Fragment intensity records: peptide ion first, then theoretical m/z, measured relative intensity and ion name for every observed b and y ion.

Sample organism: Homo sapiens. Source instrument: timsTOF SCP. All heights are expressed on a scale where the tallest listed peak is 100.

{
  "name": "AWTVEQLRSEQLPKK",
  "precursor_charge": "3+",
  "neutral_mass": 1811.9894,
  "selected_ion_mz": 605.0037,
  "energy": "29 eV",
  "mz_values": [258.124, 275.208, 359.171, 372.261, 458.240, 485.345, 493.293, 536.283, 549.835, 613.403, 613.864, 678.386, 727.920, 778.444, 833.949, 871.483, 984.526],
  "intensity_values": [35, 37, 30, 43, 27, 28, 32, 3, 28, 23, 22, 62, 47, 100, 33, 26, 29],
  "annotation": ["b2", "y2", "b3", "y3", "b4", "y4", "y8^2", "b9^2", "y9^2", "y5", "y10^2", "y11^2", "y12^2", "y13^2", "b14^2", "y14^2", "b8"]
}

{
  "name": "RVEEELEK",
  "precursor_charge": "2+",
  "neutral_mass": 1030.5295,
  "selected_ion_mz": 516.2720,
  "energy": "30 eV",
  "mz_values": [256.177, 276.155, 385.219, 389.239, 514.262, 518.282, 643.305, 647.325, 756.389, 776.367, 885.431],
  "intensity_values": [35, 31, 30, 74, 31, 31, 100, 13, 81, 23, 28],
  "annotation": ["b2", "y2", "b3", "y3", "b4", "y4", "b5", "y5", "b6", "y6", "b7"]
}

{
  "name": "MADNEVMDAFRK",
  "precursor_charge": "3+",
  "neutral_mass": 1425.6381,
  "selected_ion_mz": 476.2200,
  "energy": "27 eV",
  "mz_values": [303.214, 433.731, 521.319, 561.197, 636.346, 648.306, 767.387, 866.455, 995.498],
  "intensity_values": [88, 100, 33, 60, 62, 68, 59, 33, 66],
  "annotation": ["y2", "y7^2", "y4", "b5", "y5", "y11^2", "y6", "y7", "y8"]
}